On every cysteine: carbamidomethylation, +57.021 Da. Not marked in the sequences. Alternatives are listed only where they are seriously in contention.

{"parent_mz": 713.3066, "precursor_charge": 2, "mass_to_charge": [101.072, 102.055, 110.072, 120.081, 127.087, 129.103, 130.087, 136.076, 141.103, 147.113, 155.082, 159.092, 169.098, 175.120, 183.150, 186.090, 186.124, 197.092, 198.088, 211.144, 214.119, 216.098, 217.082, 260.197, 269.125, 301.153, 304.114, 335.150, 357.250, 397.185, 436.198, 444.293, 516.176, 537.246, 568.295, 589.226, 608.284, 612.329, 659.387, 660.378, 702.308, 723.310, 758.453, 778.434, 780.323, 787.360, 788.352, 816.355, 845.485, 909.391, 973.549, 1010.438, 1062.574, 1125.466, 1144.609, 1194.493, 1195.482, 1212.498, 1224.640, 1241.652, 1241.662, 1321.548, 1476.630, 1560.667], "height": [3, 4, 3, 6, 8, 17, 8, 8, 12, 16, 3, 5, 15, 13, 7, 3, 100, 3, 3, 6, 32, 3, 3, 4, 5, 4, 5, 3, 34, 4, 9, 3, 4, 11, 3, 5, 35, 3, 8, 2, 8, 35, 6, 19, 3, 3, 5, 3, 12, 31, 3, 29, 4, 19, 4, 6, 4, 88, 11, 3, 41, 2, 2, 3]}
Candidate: NVSDTWDATTCR, confident
PTMs: only the fixed ones
Theoretical neutral mass: 1424.5990 Da
Precursor mass error: -0.3 ppm
Intensity explained: 57%
Cleavages seen: 10 of 11
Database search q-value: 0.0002
Measured neutral mass: 1424.599 Da
What each peak is:
159.092	immonium W
175.120	y1
186.124	a2
197.092	b2-17
214.119	b2
217.082	int DT
301.153	b3
304.114	int SDT
335.150	y2
436.198	y3
537.246	y4
608.284	y5
723.310	y6
909.391	y7
1010.438	y8
1125.466	y9
1194.493	y10-18
1195.482	y10-17
1212.498	y10

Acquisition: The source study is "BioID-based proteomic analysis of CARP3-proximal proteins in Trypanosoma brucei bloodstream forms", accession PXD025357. The sample under study is from Trypanosoma brucei. Experimental condition: material: cells; time: bloodstream form. Proteolysis: trypsin. Mass spectrometer: Q Exactive. Processing: isotope clusters collapsed and converted to charge 1; other peaks left as measured.